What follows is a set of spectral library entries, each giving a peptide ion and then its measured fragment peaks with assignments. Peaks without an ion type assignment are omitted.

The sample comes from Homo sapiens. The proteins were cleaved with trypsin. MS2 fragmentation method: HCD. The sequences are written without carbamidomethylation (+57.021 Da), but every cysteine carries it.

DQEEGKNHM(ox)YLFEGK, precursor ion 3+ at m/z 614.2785
mz:110.071 int:10 immonium H
mz:129.103 int:84 y1-H2O+
mz:130.086 int:24 y1-NH3+
mz:136.076 int:12 immonium Y
mz:147.113 int:34 y1+
mz:186.124 int:36 y2-H2O+
mz:187.108 int:7 y2-NH3+
mz:204.135 int:100 y2+
mz:226.082 int:12 b2-H2O+
mz:227.067 int:50 b2-NH3+
mz:244.093 int:100 b2+
mz:315.167 int:37 y3-H2O+
mz:333.178 int:13 y3+
mz:373.135 int:13 b3+
mz:469.702 int:9 b8++
mz:480.245 int:36 y4+
mz:593.332 int:8 y5+
mz:638.328 int:12 y11-CH4SO++
mz:670.327 int:38 y11++
mz:725.842 int:11 y12-H2O++
mz:726.341 int:26 y12-NH3++
mz:756.396 int:32 y6+
mz:767.369 int:34 y13-CH4SO++
mz:790.366 int:28 y13-H2O++
mz:799.371 int:45 y13++
mz:839.432 int:28 y7-CH4SO+
mz:903.430 int:24 y7+
Chance of being right: 99%

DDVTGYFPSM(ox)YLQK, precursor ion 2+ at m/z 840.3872
mz:120.082 int:4 immonium F
mz:136.076 int:20 immonium Y
mz:183.114 int:2 VT-H2O internal
mz:201.124 int:9 VT internal
mz:203.067 int:3 a2+
mz:231.062 int:23 b2+
mz:257.162 int:3 y2-H2O+
mz:258.147 int:10 y2-NH3+
mz:275.173 int:3 y2+
mz:302.137 int:4 a3+
mz:312.118 int:3 b3-H2O+
mz:322.140 int:22 TGY internal
mz:330.130 int:18 b3+
mz:332.128 int:3 PSM(ox) internal
mz:388.256 int:4 y3+
mz:413.169 int:10 b4-H2O+
mz:431.178 int:21 b4+
mz:441.724 int:5 y7++
mz:470.191 int:12 b5-H2O+
mz:488.201 int:9 b5+
mz:495.194 int:9 PSM(ox)Y internal
mz:515.261 int:4 y8++
mz:551.322 int:9 y4+
mz:608.274 int:11 PSM(ox)YL internal
mz:623.267 int:8 a6+
mz:633.251 int:9 b6-H2O+
mz:651.268 int:12 b6+
mz:698.355 int:4 y5+
mz:818.442 int:43 y7-CH4SO+
mz:864.437 int:4 y7-H2O+
mz:882.442 int:100 y7+
mz:965.515 int:22 y8-CH4SO+
mz:1029.509 int:56 y8+
mz:1185.604 int:10 y10-CH4SO+
mz:1192.579 int:13 y9+
mz:1249.595 int:22 y10+
mz:1286.649 int:5 y11-CH4SO+
mz:1350.641 int:13 y11+
Chance of being right: 99%

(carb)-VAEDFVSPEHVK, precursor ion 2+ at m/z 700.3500
mz:120.081 int:29 immonium F
mz:129.103 int:26 y1-H2O+
mz:130.086 int:9 y1-NH3+
mz:143.082 int:40 b1+
mz:147.113 int:24 y1+
mz:173.092 int:10 AE-CO internal
mz:201.087 int:24 AE internal
mz:214.118 int:44 b2+
mz:316.112 int:42 AED internal
mz:343.162 int:11 b3+
mz:451.194 int:7 SPEH internal
mz:458.188 int:23 b4+
mz:463.230 int:9 PEHV internal
mz:605.257 int:9 b5+
mz:609.337 int:46 y5+
mz:679.332 int:8 y6-NH3+
mz:696.366 int:100 y6+
mz:795.434 int:63 y7+
mz:942.496 int:42 y8+
mz:1057.535 int:56 y9+
mz:1186.579 int:27 y10+
mz:1257.600 int:31 y11+
Chance of being right: 99%